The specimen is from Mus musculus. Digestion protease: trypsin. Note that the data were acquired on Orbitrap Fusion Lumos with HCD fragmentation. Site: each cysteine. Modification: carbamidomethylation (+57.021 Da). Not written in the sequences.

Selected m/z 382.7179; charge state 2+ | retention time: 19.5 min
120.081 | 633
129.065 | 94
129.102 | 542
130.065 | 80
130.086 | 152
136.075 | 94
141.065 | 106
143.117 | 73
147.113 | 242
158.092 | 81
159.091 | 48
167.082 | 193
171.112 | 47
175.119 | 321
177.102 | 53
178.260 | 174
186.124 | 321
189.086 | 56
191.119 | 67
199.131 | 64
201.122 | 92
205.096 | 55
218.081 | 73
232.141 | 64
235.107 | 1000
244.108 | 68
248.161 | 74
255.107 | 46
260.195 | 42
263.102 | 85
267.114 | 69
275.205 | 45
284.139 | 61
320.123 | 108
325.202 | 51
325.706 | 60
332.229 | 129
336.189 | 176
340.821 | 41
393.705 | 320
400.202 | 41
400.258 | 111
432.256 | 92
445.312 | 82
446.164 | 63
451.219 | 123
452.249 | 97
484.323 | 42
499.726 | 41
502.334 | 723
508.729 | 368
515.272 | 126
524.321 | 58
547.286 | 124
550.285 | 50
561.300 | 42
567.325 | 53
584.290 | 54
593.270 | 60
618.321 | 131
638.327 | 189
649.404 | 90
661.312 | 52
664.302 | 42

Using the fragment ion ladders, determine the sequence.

The 2+ precursor ion, m/z 382.7179, has neutral mass 763.421 Da.

Stepping through the y ions from the C-terminus, beginning from water plus a proton (19.018):
y1 147.113: +128.095 = K
y2 275.205: +128.092 = K
y3 332.229: +57.024 = G
y4 445.312: +113.083 = L/I
y5 502.334: +57.022 = G
y6 649.404: +147.070 = F
The whole peptide (MH+) lies 115.02 above the last y ion, matching D

The b ions, taken from the N-terminus, build up from a proton (1.007):
b2 263.102: +262.095 = possibly D + F, or M + M (order not shown)
b3 320.123: +57.021 = G
b ion 618.321: +298.198 = a gap (residues unknown)
Mass difference, last b ion to MH+ minus H2O: 128.10 = K

The peptide in the match is DFGLGKK, at 763.423 Da by calculation. The masses do not tell L from I, so that choice is not read from the ladders.

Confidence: almost certain
Assignments:
* 120.081 = imm F
* 129.102 = y1-H2O
* 130.086 = y1-NH3
* 147.113 = y1
* 235.107 = a2
* 263.102 = b2
* 275.205 = y2
* 320.123 = b3
* 325.202 = y6++
* 332.229 = y3
* 445.312 = y4
* 502.334 = y5
* 618.321 = b6
* 649.404 = y6